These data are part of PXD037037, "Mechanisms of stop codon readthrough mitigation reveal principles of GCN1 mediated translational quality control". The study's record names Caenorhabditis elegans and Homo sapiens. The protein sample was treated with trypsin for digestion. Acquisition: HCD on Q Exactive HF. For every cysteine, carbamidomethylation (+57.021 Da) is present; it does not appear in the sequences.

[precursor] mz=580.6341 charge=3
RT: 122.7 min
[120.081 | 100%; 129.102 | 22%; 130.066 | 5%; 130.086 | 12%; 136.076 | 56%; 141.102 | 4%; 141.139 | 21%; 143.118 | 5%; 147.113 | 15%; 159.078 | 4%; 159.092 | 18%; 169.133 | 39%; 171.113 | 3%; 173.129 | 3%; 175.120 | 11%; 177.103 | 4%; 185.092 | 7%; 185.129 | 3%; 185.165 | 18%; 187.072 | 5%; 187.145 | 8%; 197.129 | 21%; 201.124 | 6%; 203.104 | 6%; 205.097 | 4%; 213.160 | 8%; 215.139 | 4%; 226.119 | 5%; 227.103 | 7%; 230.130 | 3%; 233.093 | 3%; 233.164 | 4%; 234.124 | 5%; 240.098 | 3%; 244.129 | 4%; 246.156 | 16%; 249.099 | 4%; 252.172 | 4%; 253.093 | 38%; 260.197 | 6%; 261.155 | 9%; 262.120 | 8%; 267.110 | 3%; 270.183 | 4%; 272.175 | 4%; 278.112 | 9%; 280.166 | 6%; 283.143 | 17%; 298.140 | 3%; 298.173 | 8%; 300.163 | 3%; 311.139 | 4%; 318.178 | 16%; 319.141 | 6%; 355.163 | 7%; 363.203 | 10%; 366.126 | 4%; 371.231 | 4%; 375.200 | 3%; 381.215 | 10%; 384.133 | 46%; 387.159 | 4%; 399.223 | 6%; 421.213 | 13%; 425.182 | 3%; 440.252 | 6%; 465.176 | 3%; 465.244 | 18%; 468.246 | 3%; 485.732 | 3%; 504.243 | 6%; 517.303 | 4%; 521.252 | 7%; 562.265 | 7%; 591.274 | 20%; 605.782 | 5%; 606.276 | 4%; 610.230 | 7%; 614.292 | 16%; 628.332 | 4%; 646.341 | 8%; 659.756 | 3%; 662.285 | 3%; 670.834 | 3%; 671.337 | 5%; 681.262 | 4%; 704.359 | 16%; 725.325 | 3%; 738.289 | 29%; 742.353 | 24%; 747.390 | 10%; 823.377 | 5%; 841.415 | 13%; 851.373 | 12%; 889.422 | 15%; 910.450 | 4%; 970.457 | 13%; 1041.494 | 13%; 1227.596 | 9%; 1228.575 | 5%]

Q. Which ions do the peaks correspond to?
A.
| m/z | ion |
|---|---|
| 120.081 | Imm-F |
| 129.102 | y1-H2O |
| 130.086 | y1-NH3 |
| 136.076 | Imm-Y |
| 147.113 | y1 |
| 185.165 | a2 |
| 213.160 | b2 |
| 252.172 | b3-H2O |
| 260.197 | y2 |
| 270.183 | b3 |
| 319.141 | internal-GFN |
| 371.231 | y3-NH3 |
| 381.215 | b4-H2O |
| 399.223 | b4 |
| 425.182 | internal-FNY |
| 504.243 | y8-NH3++ |
| 517.303 | y4 |
| 605.782 | y10-H2O++ |
| 606.276 | y10-NH3++ |
| 628.332 | y5-H2O |
| 646.341 | y5 |
| 671.337 | y11++ |
| 747.390 | y6 |
| 910.450 | y7 |
| 1228.575 | y10 |

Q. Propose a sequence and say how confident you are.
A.
#1 IVGEIGFNYTEEQLK (confident, 99%)

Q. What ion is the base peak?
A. m/z: 120.081 | Ion: Imm-F | Description: the immonium ion of phenylalanine

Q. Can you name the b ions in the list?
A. b2, b3 and b4.